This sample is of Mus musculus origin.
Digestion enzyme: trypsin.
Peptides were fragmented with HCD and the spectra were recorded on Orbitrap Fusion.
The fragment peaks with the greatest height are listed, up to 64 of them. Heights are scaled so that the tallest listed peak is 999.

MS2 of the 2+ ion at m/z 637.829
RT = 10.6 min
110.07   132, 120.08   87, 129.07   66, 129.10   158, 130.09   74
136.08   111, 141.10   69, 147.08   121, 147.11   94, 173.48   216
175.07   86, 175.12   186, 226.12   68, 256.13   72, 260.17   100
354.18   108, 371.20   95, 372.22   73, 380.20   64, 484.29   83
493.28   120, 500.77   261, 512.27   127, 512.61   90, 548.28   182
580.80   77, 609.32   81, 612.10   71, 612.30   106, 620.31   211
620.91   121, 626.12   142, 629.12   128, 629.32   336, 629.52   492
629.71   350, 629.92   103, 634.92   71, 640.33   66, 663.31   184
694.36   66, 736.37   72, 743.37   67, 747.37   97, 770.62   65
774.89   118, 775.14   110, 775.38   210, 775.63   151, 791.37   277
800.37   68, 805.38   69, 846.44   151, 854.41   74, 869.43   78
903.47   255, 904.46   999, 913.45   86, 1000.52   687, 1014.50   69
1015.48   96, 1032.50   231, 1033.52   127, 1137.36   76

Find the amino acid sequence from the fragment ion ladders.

The precursor at m/z 637.829, charge 2+, has a neutral mass of 1273.643 Da.

y series, reading in from the C-terminus, initial value water plus a proton (19.018):
y1 175.12: +156.10 = R
y(n) 548.28: +373.16 = an unassigned stretch
y(n) 663.31: +115.03 = D
y(n) 791.37: +128.06 = Q
y(n) 904.46: +113.09 = L/I
y(n) 1032.50: +128.04 = Q
Last y -> MH+ (whole peptide): 242.15 = a gap that could be K + N

The b series goes from the N-terminus, and its starting value is a proton (1.007):
b(n) 371.20: +370.19 = an unassigned stretch
b(n) 484.29: +113.09 = L/I

Partial sequence: (242.15 Da)QLQD(373.16 Da)R. L stands for leucine or isoleucine, which have the same mass.

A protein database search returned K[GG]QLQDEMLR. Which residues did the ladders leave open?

Gap 242.15 -> K[GG] (242.138)
Gap 373.16 -> EML (373.167)
The peptide's calculated mass is 1273.645 Da.

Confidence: 0.99
Labelled peaks:
175.12 → y(1)
548.28 → y(4)
663.31 → y(5)
791.37 → y(6)
904.46 → y(7)
1032.50 → y(8)
371.20 → b(2)
484.29 → b(3)
1014.50 → y(8)-H2O
1015.48 → y(8)-NH3
354.18 → b(2)-NH3
629.32 → precursor-NH3++